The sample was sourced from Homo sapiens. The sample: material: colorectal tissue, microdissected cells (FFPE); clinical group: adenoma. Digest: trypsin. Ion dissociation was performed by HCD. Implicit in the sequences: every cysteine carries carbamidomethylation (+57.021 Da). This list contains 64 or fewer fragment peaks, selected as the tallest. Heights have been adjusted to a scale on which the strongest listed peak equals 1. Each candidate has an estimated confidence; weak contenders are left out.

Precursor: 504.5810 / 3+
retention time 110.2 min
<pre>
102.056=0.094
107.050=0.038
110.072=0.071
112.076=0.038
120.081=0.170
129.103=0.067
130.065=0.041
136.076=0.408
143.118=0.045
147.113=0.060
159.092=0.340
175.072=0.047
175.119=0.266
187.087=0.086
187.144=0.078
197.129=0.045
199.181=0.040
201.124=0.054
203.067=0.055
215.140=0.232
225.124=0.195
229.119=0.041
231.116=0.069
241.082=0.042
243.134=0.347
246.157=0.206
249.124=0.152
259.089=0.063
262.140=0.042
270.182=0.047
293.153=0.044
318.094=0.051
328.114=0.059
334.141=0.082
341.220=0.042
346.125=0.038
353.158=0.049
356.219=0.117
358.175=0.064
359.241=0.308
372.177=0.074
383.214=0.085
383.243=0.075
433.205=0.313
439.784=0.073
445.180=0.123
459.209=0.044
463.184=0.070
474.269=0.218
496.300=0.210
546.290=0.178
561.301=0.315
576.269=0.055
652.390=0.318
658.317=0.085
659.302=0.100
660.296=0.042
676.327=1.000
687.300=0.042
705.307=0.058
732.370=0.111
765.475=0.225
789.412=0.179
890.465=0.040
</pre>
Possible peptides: {"LEESYTLN[Deamidated]SDLAR": "99%"}
PTMs: deamidation on N8
Formula: C64H102N16O26
Explained intensity: 54%
Backbone bonds with an ion: 11 of 12
Source protein: Leukocyte elastase inhibitor (SERPINB1, P30740)
Protein positions: 278-290
Organism: Homo sapiens
Neutral mass: 1510.721 Da
Order not fixed by the main ion series: L1-E2
Fragment ions:
<pre>
102.056=0.094 = imm E
107.050=0.038 = unknown
110.072=0.071 = unknown
112.076=0.038 = unknown
120.081=0.170 = unknown
129.103=0.067 = unknown
130.065=0.041 = unknown
136.076=0.408 = imm Y
143.118=0.045 = unknown
147.113=0.060 = unknown
159.092=0.340 = unknown
175.072=0.047 = int(N[Deamidated]S-CO)
175.119=0.266 = y1
187.087=0.086 = unknown
187.144=0.078 = unknown
197.129=0.045 = unknown
199.181=0.040 = unknown
201.124=0.054 = int(LN[Deamidated]-CO)
203.067=0.055 = int(N[Deamidated]S)
215.140=0.232 = a2
225.124=0.195 = b2-H2O
229.119=0.041 = int(LN[Deamidated])
231.116=0.069 = unknown
241.082=0.042 = unknown
243.134=0.347 = b2
246.157=0.206 = y2
249.124=0.152 = unknown
259.089=0.063 = unknown
262.140=0.042 = unknown
270.182=0.047 = unknown
293.153=0.044 = unknown
318.094=0.051 = int(N[Deamidated]SD)
328.114=0.059 = int(EES-H2O)
334.141=0.082 = unknown
341.220=0.042 = unknown
346.125=0.038 = int(EES)
353.158=0.049 = unknown
356.219=0.117 = unknown
358.175=0.064 = unknown
359.241=0.308 = y3
372.177=0.074 = b3
383.214=0.085 = unknown
383.243=0.075 = unknown
433.205=0.313 = unknown
439.784=0.073 = unknown
445.180=0.123 = unknown
459.209=0.044 = b4
463.184=0.070 = unknown
474.269=0.218 = y4
496.300=0.210 = unknown
546.290=0.178 = unknown
561.301=0.315 = y5
576.269=0.055 = unknown
652.390=0.318 = unknown
658.317=0.085 = y6-H2O
659.302=0.100 = y6-NH3
660.296=0.042 = unknown
676.327=1.000 = y6
687.300=0.042 = unknown
705.307=0.058 = b6-H2O
732.370=0.111 = unknown
765.475=0.225 = unknown
789.412=0.179 = y7
890.465=0.040 = y8
</pre>